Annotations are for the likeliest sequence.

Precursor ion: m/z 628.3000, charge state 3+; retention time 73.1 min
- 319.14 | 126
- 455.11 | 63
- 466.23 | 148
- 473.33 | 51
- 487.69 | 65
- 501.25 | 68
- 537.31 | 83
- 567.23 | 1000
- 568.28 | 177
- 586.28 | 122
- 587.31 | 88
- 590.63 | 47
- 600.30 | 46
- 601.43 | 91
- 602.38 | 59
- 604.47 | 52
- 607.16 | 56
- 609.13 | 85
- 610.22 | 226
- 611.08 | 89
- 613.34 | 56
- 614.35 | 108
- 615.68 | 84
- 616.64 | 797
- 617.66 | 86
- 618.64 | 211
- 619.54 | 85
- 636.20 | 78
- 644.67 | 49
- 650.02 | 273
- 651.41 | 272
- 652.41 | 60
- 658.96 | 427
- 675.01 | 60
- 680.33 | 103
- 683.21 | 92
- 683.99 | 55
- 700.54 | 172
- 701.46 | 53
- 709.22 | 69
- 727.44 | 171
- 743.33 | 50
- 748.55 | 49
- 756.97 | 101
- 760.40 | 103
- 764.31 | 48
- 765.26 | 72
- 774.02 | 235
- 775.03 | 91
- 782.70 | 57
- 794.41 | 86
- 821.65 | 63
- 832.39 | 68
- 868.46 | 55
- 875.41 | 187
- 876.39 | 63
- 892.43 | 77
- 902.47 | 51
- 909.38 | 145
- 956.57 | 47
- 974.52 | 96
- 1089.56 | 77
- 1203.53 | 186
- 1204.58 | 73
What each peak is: {"319.14": "y3 +SGR", "466.23": "y4 +M[+15.9949]", "567.23": "y5 +T", "680.33": "y6 +I", "794.41": "y7 +N", "909.38": "y8 +D", "455.11": "y8^2+", "683.21": "y12^2+", "756.97": "y13^2+ +F", "760.40": "b6", "875.41": "b7 +D", "974.52": "b8 +V", "487.69": "b8^2+", "1089.56": "b9 +D", "1203.53": "b10 +N", "658.96": "b11^2+ +I", "501.25": "b4-NH3", "613.34": "b5-H2O", "614.35": "b5-NH3", "743.33": "b6-NH3", "650.02": "b11-H2O^2+", "700.54": "b12-H2O^2+", "774.02": "b13-H2O^2+", "568.28": "y5 isotope", "876.39": "b7 isotope", "1204.58": "b10 isotope"}
Putative peptide: QIEFLEDVDNITM[+15.9949]SGR
Match confidence: 0.99
Alternative assignments: -
Monoisotopic mass: 1881.8778 Da | Precursor mass error: +0.2 ppm | Cleavages seen: 10 of 15 | Source protein: Type I restriction enzyme R protein N-terminal domain-containing protein (CD630_14970, Q18C17) | Residues whose order the peaks leave open: Q1-E3, L5-E6, S14-R16

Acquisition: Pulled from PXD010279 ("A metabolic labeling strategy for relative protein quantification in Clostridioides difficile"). Biological source: Clostridioides difficile 630. Sample conditions: strain: 630Δerm; material: cells; extract: cytosolic protein fraction; medium: brain heart infusion (BHI) complex medium; time: late exponential phase; internal standard: 15N-labelled cells grown on 15N-CDCM. Digestion of the proteins employed trypsin. For these measurements the instrument was LTQ Orbitrap Velos and fragmentation was done by CID. MS2 resolution: low (0.5 m/z tolerance).